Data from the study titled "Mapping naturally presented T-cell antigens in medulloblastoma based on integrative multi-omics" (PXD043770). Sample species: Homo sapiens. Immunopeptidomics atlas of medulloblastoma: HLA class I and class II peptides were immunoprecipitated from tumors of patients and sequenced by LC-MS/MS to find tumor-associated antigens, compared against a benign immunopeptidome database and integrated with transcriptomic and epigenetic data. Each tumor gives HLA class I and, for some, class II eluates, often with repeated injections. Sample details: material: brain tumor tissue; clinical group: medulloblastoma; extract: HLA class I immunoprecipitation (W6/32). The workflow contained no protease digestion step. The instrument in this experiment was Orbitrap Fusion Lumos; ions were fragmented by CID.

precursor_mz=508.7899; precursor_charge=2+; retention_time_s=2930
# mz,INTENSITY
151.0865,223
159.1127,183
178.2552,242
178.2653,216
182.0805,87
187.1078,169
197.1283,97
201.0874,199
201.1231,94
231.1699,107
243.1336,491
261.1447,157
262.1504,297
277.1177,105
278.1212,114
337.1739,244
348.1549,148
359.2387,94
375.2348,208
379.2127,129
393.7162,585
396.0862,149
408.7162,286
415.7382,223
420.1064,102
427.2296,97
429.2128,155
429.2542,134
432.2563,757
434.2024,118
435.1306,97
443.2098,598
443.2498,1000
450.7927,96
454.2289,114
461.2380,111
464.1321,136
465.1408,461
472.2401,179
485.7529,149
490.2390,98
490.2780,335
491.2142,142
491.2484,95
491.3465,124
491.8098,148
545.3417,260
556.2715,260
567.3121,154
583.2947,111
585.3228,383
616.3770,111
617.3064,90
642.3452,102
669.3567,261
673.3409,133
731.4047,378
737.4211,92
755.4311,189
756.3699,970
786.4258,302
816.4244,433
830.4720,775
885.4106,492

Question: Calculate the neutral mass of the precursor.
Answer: It is 1015.565 Da, since (m/z − 1.00728) × 2 gives that value.

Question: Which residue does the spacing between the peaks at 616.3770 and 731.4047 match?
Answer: The separation is 115.0277, consistent with aspartate (D) at residue mass 115.0269.

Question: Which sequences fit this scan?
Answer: SVVDAIGISR
Confidence: 99%
Alternative assignments: none

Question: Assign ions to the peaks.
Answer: 262.1504 -> y2 | 375.2348 -> y3 | 432.2563 -> y4 | 545.3417 -> y5 | 616.3770 -> y6 | 731.4047 -> y7 | 830.4720 -> y8 | 415.7382 -> y8(2+) | 187.1078 -> b2 | 472.2401 -> b5 | 585.3228 -> b6 | 642.3452 -> b7 | 755.4311 -> b8 | 454.2289 -> b5-H2O | 567.3121 -> b6-H2O | 737.4211 -> b8-H2O | 159.1127 -> a2
Likely interfering peptide: AEFIETHGI, 2+, precursor 508.76. Ions: 201.0874 -> b2 | 348.1549 -> b3 | 427.2296 -> y4 | 461.2380 -> b4 | 556.2715 -> y5 | 669.3567 -> y6 | 816.4244 -> y7 | 885.4106 -> b8